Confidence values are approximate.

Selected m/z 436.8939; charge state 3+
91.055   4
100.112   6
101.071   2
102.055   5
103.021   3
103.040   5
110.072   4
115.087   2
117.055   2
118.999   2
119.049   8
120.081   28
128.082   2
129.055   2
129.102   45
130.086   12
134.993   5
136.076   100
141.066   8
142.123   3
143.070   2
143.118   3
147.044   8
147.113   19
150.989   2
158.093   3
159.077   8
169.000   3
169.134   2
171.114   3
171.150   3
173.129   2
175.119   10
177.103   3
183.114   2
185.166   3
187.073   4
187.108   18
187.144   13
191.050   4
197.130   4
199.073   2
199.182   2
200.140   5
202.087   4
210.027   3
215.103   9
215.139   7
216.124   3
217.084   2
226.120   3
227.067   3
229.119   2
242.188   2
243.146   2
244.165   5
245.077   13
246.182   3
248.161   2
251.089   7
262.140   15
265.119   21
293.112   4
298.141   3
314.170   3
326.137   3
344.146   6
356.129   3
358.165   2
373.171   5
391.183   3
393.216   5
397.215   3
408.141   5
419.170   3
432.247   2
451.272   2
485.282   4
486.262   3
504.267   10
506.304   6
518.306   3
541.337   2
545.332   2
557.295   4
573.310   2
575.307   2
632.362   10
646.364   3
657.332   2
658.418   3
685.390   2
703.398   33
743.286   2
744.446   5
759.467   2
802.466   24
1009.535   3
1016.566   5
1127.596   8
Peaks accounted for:
147.11 y1 +K
262.14 y2 +D
391.18 y3 +E
504.27 y4 +L
632.36 y5 +K
703.40 y6 +A
802.47 y7 +V
451.27 y8^2 +V
1016.57 y9 +D
573.31 y10^2 +E
293.11 b2 +YE
408.14 b3 +D
129.10 y1-H2O
130.09 y1-NH3
373.17 y3-H2O
486.26 y4-H2O
685.39 y6-H2O
1127.60 y10-H2O
265.12 a2
143.12 internal VA-CO
171.11 internal VA
187.11 internal DV-CO
200.14 internal AK
215.10 internal DV
217.08 internal ED-CO
227.07 internal ED-H2O
242.19 internal KL
245.08 internal ED
314.17 internal DVV
326.14 internal EDV-H2O
344.15 internal EDV
102.06 immonium E
136.08 immonium Y
Peptide candidates:
- YEDVVAKLEDK: 0.99
Formula: C58H93N13O21 | Calculated mass: 1307.6609 Da | Precursor mass error: -0.8 ppm | Measured neutral mass: 1307.660 Da

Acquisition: The study covers Chlamydomonas reinhardtii and Saccharomyces cerevisiae. Experimental condition: material: cell lysate; medium: full medium with 2% glucose; extract: GFP-Trap co-immunoprecipitation, on-bead tryptic digest. The proteins underwent trypsin digestion. Acquisition was done on Q Exactive HF. Fragment peaks have been charge-reduced to 1+ wherever their charge could be determined.